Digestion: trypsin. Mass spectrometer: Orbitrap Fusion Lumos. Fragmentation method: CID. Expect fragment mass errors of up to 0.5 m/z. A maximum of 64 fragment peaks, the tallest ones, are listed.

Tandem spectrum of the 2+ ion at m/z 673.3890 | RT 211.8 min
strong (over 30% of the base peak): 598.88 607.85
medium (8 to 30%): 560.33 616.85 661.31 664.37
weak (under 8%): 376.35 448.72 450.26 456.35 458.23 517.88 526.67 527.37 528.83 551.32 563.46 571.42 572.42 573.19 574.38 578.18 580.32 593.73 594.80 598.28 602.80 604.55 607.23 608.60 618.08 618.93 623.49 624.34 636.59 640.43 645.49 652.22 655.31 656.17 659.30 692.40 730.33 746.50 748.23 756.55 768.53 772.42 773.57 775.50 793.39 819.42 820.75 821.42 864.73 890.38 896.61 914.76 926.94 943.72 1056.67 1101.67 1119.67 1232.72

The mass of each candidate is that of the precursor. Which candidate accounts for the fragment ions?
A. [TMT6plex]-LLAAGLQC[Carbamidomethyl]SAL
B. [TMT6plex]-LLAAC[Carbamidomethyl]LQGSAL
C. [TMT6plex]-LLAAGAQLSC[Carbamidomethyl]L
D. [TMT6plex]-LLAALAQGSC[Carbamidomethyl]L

A = [TMT6plex]-LLAAGLQC[Carbamidomethyl]SAL. Tally of matched b and y ions: 12 for A, 7 for B, 7 for C and 6 for D.

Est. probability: 99%
Annotation:
450.26 → y(4)
578.18 → y(5)
748.23 → y(7)
819.42 → y(8)
890.38 → y(9)
456.35 → b(2)
527.37 → b(3)
598.28 → b(4)
655.31 → b(5)
768.53 → b(6)
896.61 → b(7)
1056.67 → b(8)
560.33 → y(5)-18
580.32 → b(4)-18
664.37 → parent-18^2
656.17 → b(5) iso1